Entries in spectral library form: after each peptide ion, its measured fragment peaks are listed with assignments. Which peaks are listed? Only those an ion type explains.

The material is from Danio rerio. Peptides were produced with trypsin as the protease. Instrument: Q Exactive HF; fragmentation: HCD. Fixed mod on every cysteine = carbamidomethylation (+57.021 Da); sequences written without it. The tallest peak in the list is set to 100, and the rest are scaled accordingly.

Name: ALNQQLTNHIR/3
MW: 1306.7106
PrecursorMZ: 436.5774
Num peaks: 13
157.134 100 a2
175.119 23 y1
185.128 35 b2
288.202 11 y2
377.224 8 y6++
425.262 10 y3
496.274 16 y8-H2O++
496.769 9 y8-NH3++
539.304 11 y4
562.297 15 y9++
640.348 20 y5
753.433 19 y6
881.497 13 y7
Reliability: 99%